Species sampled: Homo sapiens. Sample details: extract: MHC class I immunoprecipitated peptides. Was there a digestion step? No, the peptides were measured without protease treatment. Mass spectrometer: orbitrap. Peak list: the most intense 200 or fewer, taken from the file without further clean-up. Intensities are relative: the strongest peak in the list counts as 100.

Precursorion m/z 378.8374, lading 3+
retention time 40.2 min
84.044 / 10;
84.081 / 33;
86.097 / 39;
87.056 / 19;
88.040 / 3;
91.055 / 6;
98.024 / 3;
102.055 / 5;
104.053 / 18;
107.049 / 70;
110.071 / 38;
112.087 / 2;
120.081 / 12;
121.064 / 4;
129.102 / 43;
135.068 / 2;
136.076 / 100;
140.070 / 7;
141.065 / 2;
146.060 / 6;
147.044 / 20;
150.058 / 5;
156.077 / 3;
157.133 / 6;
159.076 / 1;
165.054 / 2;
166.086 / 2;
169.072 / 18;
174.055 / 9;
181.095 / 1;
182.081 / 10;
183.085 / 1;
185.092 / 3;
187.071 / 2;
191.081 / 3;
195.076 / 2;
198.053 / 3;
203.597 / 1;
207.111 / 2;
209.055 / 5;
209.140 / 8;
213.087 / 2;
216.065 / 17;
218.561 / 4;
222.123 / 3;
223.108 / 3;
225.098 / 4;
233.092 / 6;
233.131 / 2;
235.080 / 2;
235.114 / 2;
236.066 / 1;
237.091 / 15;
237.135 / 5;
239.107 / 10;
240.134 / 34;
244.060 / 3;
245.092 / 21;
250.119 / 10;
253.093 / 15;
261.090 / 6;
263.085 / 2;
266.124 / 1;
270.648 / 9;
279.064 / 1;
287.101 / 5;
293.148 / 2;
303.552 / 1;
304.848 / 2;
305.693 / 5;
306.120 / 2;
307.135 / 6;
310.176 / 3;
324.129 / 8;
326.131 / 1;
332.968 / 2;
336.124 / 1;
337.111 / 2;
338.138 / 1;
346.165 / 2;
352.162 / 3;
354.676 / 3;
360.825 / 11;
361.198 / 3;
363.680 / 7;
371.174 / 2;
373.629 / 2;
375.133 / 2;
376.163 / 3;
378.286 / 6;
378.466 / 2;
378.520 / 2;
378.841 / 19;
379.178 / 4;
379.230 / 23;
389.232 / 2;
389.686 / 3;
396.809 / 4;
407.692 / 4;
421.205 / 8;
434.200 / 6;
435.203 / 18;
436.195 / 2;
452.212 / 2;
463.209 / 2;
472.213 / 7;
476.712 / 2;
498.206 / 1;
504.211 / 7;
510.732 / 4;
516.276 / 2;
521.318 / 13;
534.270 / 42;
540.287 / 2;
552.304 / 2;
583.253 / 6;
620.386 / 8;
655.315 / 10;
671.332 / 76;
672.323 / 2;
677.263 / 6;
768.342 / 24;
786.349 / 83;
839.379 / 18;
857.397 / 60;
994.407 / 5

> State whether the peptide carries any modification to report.
No reportable modification.

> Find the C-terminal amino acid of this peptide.
Methionine, M.

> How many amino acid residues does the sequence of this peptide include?
9 residues long.

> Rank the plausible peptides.
1. NYADHVREM, 0.99

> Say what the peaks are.
- 84.044: Imm-E-H2O
- 87.056: a1
- 88.040: Imm-D
- 102.055: Imm-E
- 104.053: Imm-M
- 110.071: Imm-H
- 112.087: Imm-R-NH3
- 136.076: Imm-Y
- 150.058: y1
- 159.076: internal AD-CO
- 187.071: internal AD
- 209.140: internal HV-CO
- 225.098: internal DH-CO
- 237.135: internal HV
- 250.119: a2
- 253.093: internal DH
- 261.090: b2-NH3
- 324.129: internal ADH
- 352.162: internal DHV
- 435.203: y3
- 510.732: y8²⁺
- 534.270: y4
- 671.332: y5
- 768.342: y6-H2O
- 786.349: y6
- 839.379: b7-NH3
- 857.397: y7